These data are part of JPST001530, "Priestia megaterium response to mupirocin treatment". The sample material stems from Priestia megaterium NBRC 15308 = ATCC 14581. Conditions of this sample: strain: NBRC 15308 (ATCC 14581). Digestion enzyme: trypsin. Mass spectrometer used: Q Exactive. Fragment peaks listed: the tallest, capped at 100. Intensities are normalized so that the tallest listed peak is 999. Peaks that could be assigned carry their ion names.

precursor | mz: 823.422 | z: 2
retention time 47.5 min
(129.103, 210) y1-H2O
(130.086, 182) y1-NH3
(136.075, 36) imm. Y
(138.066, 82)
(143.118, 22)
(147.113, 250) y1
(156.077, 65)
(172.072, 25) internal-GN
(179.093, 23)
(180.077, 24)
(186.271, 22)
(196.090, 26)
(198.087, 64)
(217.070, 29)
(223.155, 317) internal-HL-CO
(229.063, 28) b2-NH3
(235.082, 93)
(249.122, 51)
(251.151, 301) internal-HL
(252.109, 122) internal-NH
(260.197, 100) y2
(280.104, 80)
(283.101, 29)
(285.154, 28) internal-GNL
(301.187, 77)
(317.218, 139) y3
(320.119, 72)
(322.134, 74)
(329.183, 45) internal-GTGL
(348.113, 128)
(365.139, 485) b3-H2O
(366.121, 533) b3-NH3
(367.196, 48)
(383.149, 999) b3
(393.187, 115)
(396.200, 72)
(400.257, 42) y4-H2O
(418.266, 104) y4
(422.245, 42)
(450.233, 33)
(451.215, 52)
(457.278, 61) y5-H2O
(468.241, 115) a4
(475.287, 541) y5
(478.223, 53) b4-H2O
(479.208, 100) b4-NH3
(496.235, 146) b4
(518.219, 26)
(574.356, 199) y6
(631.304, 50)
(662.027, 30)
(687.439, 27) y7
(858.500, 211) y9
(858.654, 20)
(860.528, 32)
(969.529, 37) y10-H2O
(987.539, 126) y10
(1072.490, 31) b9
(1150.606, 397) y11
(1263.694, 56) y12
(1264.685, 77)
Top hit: MNHLYEGNLVGTGLK
Confidence: secure, 99%
Calculated monoisotopic mass: 1644.8294 Da; Share of listed intensity explained: 80%; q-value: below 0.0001; Protein match: 6,7-dimethyl-8-ribityllumazine synthase (ribH, A0A0B6AX28); Species: Priestia megaterium